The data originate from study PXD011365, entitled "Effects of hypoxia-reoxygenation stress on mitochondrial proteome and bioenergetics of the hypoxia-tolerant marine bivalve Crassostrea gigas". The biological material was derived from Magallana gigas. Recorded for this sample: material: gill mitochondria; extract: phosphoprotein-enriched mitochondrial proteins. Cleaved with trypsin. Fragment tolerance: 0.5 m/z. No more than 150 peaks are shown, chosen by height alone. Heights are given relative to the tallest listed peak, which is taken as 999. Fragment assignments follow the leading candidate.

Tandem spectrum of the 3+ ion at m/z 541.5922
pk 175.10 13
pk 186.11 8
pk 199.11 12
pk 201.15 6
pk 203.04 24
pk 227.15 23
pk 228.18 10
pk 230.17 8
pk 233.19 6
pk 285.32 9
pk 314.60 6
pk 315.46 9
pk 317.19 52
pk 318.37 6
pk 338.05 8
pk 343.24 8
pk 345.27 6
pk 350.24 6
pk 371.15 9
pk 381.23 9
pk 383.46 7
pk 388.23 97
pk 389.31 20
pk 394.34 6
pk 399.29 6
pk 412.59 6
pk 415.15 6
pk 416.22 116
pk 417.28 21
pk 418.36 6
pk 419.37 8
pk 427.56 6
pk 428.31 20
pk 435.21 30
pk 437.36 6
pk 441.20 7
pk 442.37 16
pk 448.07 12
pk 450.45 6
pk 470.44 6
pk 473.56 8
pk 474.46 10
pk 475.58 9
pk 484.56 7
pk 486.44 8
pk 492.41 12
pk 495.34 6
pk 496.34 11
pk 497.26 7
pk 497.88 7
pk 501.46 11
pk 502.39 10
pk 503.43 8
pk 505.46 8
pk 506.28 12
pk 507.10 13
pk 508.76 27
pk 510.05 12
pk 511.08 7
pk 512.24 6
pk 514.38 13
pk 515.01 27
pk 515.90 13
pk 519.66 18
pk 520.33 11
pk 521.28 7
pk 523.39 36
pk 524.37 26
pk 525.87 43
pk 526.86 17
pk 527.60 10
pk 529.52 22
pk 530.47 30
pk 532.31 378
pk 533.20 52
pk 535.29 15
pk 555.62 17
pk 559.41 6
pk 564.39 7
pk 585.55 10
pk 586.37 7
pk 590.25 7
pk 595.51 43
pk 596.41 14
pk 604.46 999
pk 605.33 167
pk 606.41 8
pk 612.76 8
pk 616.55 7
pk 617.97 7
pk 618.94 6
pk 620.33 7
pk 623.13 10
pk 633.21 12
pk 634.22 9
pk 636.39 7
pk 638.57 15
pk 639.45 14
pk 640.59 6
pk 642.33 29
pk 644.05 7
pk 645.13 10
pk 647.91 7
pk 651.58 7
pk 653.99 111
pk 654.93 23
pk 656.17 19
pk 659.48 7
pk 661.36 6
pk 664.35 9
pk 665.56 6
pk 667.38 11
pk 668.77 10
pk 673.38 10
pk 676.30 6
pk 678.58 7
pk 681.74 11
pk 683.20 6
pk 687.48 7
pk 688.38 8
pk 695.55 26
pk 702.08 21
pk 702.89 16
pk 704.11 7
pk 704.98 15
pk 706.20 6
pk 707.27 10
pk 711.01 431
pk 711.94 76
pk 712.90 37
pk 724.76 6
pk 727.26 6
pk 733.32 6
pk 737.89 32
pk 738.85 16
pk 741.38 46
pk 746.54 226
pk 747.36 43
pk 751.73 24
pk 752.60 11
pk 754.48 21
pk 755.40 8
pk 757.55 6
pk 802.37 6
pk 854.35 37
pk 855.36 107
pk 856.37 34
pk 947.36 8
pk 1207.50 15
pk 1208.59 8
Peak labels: 604.46 is y10(2+) | 653.99 is y11(2+) +V | 711.01 is y12(2+) +N | 746.54 is y13(2+) +A | 203.04 is b2 +MA | 416.22 is b4 +NV | 388.23 is a4 | 417.28 is b4 13C
ID: MANVPYTNVHDSFK
Confidence: very strong, 99%
PTMs: none; Chemical formula: C72H107N19O22S; Precursor mass error: -0.7 ppm; Intensity explained: 44%; Backbone bonds with an ion: 4 of 13; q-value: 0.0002; Source protein: Failed axon connections-like protein (CGI_10004516, K1QNX0); Protein positions: 71-84; Taxon: Magallana gigas; Neutral mass: 1621.755 Da; Order taken from the database: P5-K14